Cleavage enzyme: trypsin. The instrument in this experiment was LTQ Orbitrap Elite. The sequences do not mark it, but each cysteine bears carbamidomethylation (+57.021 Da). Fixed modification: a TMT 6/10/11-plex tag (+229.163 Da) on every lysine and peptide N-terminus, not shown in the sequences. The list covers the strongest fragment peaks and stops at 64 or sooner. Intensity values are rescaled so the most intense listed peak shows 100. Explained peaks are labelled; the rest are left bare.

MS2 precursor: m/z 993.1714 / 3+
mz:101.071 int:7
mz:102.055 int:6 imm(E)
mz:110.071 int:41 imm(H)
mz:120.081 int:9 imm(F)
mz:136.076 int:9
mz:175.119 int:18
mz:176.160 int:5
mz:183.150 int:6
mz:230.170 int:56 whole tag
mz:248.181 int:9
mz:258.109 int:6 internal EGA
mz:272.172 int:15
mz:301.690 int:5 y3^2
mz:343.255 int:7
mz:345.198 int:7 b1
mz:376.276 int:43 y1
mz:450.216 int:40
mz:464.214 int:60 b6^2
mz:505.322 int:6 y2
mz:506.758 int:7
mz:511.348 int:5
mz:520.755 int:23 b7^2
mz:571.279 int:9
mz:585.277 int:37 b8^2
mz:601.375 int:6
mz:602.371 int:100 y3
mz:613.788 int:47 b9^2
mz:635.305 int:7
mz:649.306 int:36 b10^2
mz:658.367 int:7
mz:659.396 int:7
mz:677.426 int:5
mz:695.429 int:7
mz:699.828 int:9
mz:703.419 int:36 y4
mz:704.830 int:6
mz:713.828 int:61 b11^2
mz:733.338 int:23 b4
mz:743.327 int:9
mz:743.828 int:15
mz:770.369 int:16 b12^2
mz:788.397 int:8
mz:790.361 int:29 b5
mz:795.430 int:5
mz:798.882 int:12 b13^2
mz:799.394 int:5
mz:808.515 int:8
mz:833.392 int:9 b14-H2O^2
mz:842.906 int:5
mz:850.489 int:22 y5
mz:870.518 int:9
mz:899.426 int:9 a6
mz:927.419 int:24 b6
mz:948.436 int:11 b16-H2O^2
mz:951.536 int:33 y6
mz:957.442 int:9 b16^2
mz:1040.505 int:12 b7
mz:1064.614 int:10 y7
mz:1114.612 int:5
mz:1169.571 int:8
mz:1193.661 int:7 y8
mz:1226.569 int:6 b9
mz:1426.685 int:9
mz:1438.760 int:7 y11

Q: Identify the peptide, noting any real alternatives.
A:
1. DLCDGHLEGAEIGSTEITFTPEK: very high